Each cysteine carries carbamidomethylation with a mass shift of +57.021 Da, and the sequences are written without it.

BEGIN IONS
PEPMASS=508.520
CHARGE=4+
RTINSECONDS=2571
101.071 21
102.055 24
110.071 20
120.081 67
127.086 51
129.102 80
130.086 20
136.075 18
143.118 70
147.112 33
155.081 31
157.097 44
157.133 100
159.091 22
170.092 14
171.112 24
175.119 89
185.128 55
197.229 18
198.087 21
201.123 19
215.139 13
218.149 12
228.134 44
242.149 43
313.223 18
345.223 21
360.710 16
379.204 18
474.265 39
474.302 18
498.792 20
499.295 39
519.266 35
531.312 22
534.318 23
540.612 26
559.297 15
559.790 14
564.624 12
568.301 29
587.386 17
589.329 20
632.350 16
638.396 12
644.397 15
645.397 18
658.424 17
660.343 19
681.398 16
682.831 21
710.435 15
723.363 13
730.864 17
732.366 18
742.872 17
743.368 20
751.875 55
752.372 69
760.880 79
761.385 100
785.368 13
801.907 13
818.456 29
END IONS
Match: ALGVAVGGGVDGSRDELFRR [probable, 90%]
Mods: none; Molecular formula: C86H143N29O28; Calculated monoisotopic mass: 2030.0657 Da; Explained intensity: 46%; Backbone bonds with an ion: 8 of 19; From protein: Syntaxin-18 (STX18, Q9P2W9); Location: 22-41; Taxon: Homo sapiens; Neutral mass: 2030.051 Da
Matched peaks:
102.055 → Imm-E
120.081 → Imm-F
157.133 → a2
175.119 → y1
185.128 → b2
228.134 → internal-GVA
242.149 → b3
360.710 → y5^2+
379.204 → y9^3+
540.612 → y15^3+
559.297 → y9-H2O^2+
559.790 → y9-NH3^2+
568.301 → y9^2+
723.363 → y13-H2O^2+
732.366 → y13^2+
751.875 → y14-H2O^2+
752.372 → y14-NH3^2+
760.880 → y14^2+
761.385 → y14^2+ M+1
801.907 → y15-NH3^2+

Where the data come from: The analysed material came from Homo sapiens. Recorded for this sample: strain: HEK293; material: cells; extract: total proteome; method: SILAC labelling; fraction: 01. Protein cleavage by trypsin. MS/MS fragmentation: HCD.